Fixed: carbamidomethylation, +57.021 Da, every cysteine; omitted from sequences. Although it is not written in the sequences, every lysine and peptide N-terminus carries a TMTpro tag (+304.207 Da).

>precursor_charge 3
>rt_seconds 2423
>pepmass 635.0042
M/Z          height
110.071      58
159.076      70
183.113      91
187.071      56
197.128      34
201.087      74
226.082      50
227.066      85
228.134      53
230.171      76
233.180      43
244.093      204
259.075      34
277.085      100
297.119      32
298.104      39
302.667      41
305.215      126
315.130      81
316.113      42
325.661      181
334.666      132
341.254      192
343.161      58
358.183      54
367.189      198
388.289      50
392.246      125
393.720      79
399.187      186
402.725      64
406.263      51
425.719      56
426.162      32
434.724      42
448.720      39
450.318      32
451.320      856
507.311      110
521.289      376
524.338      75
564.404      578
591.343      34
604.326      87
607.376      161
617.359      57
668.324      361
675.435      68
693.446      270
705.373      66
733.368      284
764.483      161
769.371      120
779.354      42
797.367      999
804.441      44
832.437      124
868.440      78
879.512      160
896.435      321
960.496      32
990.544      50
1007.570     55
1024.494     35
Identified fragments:
451.320 y1+
564.404 y2+
693.446 y3+
764.483 y4+
879.512 y5+
1007.570 y6+
392.246 b1+
521.289 b2+
668.324 b3+
797.367 b4+
896.435 b5+
1024.494 b6+
675.435 y3-H2O+
990.544 y6-NH3+
604.326 b3-CH4SO+
733.368 b4-CH4SO+
779.354 b4-H2O+
832.437 b5-CH4SO+
960.496 b6-CH4SO+
769.371 a4+
868.440 a5+
159.076 int. DA-CO
187.071 int. DA
201.087 int. AE
228.134 int. VQ
244.093 int. QD
259.075 int. EM[Oxidation]-H2O
277.085 int. EM[Oxidation]
298.104 int. DAE-H2O
315.130 int. QDA
316.113 int. DAE
343.161 int. VQD
305.215 cleaved tag
Proposed peptide: SEM[Oxidation]EVQDAELK, probability 0.99
Modified residues: oxidation on M3
Matched intensity: 71%
From protein: Proliferation-associated protein 2G4 (PA2G4, Q9UQ80)
Observed mass: 1901.991 Da
Order taken from the database: none

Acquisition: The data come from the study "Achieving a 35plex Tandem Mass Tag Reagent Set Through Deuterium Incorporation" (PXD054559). The material is from Homo sapiens. Experimental condition: material: cells. The proteins underwent trypsin digestion. Fragmentation technique: HCD.